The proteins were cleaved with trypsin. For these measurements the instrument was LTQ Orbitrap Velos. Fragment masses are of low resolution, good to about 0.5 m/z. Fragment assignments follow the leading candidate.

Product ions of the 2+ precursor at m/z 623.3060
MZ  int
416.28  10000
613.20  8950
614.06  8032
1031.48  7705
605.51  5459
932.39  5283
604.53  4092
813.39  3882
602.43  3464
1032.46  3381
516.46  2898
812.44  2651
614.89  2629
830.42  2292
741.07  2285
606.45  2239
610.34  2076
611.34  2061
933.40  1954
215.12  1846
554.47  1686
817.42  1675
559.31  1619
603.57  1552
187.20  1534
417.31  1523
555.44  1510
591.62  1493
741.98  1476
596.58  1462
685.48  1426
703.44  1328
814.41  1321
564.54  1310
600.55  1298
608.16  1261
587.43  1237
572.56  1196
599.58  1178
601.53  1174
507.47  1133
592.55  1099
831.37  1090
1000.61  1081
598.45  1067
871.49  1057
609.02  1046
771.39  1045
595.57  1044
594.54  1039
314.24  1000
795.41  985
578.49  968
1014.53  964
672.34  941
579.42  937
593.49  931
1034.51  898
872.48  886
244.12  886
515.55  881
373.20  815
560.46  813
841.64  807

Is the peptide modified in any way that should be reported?
No reportable modification.

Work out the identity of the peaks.
  416.28 y4
  602.43 y5
  703.44 y6
  817.42 y7
  932.39 y8
  1031.48 y9
  516.46 y9^2
  215.12 b2
  314.24 b3
  830.42 b7
  244.12 y2-H2O
  812.44 b7-H2O
  813.39 b7-NH3
  187.20 a2
  417.31 y4 isotope
  603.57 y5 isotope
  814.41 b7-NH3 isotope
  831.37 b7 isotope
  933.40 y8 isotope
  1032.46 y9 isotope

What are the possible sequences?
TLVDNTWPGDK (almost certain)

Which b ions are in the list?
b2, b3 and b7.

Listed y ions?
y4, y5, y6, y7, y8 and y9.

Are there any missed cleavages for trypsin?
No missed sites.

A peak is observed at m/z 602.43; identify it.
The ion y5 gives the peak at m/z 602.43; it corresponds to the last 5 residues (WPGDK), charge 1+.